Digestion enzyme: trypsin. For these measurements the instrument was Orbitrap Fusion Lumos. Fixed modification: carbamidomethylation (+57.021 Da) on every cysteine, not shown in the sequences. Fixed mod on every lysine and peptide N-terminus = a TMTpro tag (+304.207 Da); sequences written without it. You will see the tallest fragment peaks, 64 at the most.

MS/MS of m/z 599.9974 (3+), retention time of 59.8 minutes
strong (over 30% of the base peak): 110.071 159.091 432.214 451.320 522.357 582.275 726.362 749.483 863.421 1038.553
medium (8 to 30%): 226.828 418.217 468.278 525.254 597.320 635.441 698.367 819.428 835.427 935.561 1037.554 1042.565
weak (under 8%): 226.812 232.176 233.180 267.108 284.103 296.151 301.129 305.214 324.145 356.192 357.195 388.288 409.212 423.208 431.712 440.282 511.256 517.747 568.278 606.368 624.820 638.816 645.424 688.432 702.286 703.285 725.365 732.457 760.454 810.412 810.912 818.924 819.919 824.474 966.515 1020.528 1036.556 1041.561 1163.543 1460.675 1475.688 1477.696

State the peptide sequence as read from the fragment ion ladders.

The 3+ precursor at m/z 599.9974 corresponds to a neutral mass of 1796.970 Da.

y ladder, starting at 19.018 for water plus a proton, read from the C-terminus:
y1 451.320: +432.302 = K(+304.21)
y2 522.357: +71.037 = A
y3 635.441: +113.084 = L/I
y4 749.483: +114.042 = N
y5 935.561: +186.078 = W
Step from the last y ion to MH+: 862.42 = residues left unassigned

b-ion ladder, read starting at the N-terminus, from a single proton (1.007):
b1 468.278: +467.271 = Y with the terminal +304.21
b2 597.320: +129.042 = E
b3 726.362: +129.042 = E
b4 863.421: +137.059 = H
b6 1163.543: +300.122 = a gap that fits H + Y, or N + W (order open)
Step from the final b ion to the whole peptide (MH+ - H2O): 616.42 = residues left unassigned

Peptide matched to the spectrum: YEEHWNLAK, computed mass 1796.971 Da. These steps cannot tell L from I.

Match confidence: 0.99
Assignments: y1 (451.320), y2 (522.357), y3 (635.441), y4 (749.483), y5 (935.561), b1 (468.278), b2 (597.320), b3 (726.362), b4 (863.421), b4++ (432.214), b5++ (525.254), b6 (1163.543), b6++ (582.275), b7++ (638.816), y4-NH3 (732.457), b4-H2O++ (423.208), a1 (440.282), a3 (698.367), a4 (835.427), int. EH (267.108), int. HW-CO (296.151), int. WN (301.129), int. HW (324.145), H immonium (110.071), W immonium (159.091), tag ion (305.214)